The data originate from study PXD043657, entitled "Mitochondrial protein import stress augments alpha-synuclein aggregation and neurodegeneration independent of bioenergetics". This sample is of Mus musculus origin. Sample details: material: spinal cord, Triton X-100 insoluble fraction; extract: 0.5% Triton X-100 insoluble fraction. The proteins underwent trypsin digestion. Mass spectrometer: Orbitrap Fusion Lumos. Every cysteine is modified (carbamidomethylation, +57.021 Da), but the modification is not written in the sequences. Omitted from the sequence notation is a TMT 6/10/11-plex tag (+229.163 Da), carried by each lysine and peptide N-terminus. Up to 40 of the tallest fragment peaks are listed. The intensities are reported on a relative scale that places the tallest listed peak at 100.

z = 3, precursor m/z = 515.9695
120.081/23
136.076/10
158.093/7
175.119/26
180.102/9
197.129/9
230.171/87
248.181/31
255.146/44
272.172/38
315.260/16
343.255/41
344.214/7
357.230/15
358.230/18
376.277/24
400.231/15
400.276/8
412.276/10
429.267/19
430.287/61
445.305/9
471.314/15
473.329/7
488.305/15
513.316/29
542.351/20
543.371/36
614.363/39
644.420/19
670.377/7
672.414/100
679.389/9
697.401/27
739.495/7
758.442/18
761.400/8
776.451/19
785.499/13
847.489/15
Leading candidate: ISLEIM[Oxidation]TLQPR, 0.99
Mods: oxidation on M6
Molecular formula: C65[13C]4H121N16[15N]O20S
Calculated mass: 1544.8799 Da
Precursor mass error: +4.4 ppm
Protein: Flotillin-2 (Flot2, Q60634)
Organism: Mus musculus
Observed mass: 1544.887 Da
Annotated peaks: b4+ = 672.414; cleaved tag = 230.171; b2+ = 430.287; y2-NH3+ = 255.146; b1+ = 343.255; y5+ = 614.363; y2+ = 272.172; b3+ = 543.371; y4+ = 513.316; y6-CH4SO+ = 697.401; y1+ = 175.119; a4+ = 644.420; a1+ = 315.260; y3+ = 400.231; b5+ = 785.499; b2-H2O+ = 412.276; y6+ = 761.400; y1-NH3+ = 158.093